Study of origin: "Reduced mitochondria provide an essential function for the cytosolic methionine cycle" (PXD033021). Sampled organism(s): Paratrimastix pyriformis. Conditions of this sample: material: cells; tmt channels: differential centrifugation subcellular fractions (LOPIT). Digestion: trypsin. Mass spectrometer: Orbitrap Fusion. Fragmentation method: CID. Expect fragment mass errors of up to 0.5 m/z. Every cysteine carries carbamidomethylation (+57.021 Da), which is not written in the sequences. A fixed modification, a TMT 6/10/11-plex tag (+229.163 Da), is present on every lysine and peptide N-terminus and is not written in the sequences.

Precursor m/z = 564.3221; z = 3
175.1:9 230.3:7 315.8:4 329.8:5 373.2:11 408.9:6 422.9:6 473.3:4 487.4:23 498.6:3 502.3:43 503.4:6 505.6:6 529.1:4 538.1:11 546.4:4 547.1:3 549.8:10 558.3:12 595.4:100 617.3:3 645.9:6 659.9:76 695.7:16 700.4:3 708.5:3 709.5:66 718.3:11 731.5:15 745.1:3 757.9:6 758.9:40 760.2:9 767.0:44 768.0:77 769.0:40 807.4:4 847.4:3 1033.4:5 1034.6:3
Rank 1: AKWETDEVVR
P(correct): 0.99
Modified residues: only the fixed ones
Elemental formula: C70[13C]8H125N17[15N]2O22
Theoretical neutral mass: 1689.9456 Da
Mass error: -0.6 ppm
Cleavages seen: 9 of 9
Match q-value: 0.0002
From protein: Alpha-1,4 glucan phosphorylase (PAPYR_3115, A0ABQ8UUU0)
Residues: 273-282
Protein's organism: Paratrimastix pyriformis
Observed mass: 1689.944 Da
Residues the ladder does not order: none
Fragment annotation:
595.4 → b6++
659.9 → b7++
709.5 → b8++
502.3 → y4+
758.9 → b9++
487.4 → b4++
695.7 → y9++
558.3 → prec-H2O+++
718.3 → y6+
538.1 → b5++
373.2 → y3+
175.1 → y1+
503.4 → y4+ M+1
422.9 → b3++
329.8 → b2++
1033.4 → y8+
1034.6 → y8+ M+1
847.4 → y7+
617.3 → y5+